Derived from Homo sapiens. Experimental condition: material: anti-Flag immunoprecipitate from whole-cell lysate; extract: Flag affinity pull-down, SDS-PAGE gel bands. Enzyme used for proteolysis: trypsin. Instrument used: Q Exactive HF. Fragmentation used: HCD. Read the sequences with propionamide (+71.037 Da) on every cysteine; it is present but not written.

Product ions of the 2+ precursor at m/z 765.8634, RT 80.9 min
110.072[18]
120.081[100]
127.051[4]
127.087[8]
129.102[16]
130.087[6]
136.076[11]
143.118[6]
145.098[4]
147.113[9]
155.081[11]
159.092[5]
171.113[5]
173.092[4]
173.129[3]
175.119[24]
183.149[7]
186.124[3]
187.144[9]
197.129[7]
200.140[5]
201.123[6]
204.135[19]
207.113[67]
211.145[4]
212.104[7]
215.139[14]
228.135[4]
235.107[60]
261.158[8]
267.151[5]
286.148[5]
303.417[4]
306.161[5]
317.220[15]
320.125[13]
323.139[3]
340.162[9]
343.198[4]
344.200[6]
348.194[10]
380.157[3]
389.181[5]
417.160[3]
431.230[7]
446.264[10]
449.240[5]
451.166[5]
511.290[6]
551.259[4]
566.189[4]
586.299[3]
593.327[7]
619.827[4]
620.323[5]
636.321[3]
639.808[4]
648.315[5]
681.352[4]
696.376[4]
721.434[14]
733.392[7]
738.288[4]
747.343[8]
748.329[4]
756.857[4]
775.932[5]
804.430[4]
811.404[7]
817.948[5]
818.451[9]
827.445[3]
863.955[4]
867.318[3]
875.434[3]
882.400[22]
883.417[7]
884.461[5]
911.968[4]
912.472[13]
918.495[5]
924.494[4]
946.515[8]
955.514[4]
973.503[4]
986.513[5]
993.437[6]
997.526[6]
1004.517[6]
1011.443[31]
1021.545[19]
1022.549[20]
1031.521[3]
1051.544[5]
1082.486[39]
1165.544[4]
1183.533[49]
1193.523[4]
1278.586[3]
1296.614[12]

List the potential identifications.
SFLTAEDCFELGK
Conf.: 0.99

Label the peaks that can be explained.
imm. F 120.081, y1-18 129.102, y1-17 130.087, int(LG-28) 143.118, int(TA-28) 145.098, y1 147.113, int(TA-18) 155.081, int(LG) 171.113, int(TA) 173.092, y2-18 186.124, int(LT-28) 187.144, int(LT-18) 197.129, y2 204.135, a2 207.113, int(LT) 215.139, b2 235.107, y3 317.220, b3 348.194, int(TAED) 417.160, b4-18 431.230, y4 446.264, b4 449.240, int(CFE) 451.166, int(EDCF) 566.189, y5 593.327, y11-18(2+) 639.808, precursor-18(2+) 756.857, y7 882.400, y8-18 993.437, y8 1011.443, y9 1082.486, y10 1183.533, y11-18 1278.586, y11 1296.614

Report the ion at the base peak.
The ion imm. F accounts for m/z 120.081: the immonium ion of phenylalanine.

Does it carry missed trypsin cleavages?
Missed cleavages: none.

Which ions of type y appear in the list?
y1, y2, y3, y4, y5, y7, y8, y9, y10 and y11.

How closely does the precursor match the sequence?
The theoretical m/z is 765.8609, which gives an error of +3.3 ppm.